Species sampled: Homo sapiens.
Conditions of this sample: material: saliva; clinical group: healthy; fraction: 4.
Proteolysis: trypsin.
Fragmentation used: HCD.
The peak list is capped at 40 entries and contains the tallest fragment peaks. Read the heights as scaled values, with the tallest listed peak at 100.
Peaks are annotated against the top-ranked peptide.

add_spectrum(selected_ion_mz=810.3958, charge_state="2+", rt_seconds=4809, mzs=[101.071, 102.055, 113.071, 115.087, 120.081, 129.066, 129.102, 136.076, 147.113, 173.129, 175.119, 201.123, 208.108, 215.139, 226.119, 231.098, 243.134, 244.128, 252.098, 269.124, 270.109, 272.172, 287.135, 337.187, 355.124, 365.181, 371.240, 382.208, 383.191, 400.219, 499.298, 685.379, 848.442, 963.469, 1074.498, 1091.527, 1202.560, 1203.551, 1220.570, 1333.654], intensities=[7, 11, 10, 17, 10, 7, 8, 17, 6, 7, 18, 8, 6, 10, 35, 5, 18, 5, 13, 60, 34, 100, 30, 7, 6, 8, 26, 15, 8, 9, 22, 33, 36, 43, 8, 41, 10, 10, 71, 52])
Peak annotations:
y_1 175.119
y_2 272.172
y_3 371.240
y_4 499.298
y_5 685.379
y_6 848.442
y_7 963.469
y_8 1091.527
y_9 1220.570
y_10 1333.654
b_2 287.135
b_3 400.219
y_8-NH3 1074.498
y_9-H2O 1202.560
y_9-NH3 1203.551
b_2-H2O 269.124
b_2-NH3 270.109
b_3-H2O 382.208
b_3-NH3 383.191
a_1 102.055
int IE-CO 215.139
int IE 243.134
Imm-Q 101.071
Imm-Y 136.076
Best match: ER(cit)IEQDYWQVPR, 0.99
Mods: citrullination on R2 | Chemical formula: C72H106N20O23 | Calculated mass: 1618.7740 Da | Backbone bonds with an ion: 10 of 11 | Protein: Guanylate-binding protein 6 (GBP6, Q6ZN66) | Location: 440-451 | Taxon: Homo sapiens | Measured neutral mass: 1618.777 Da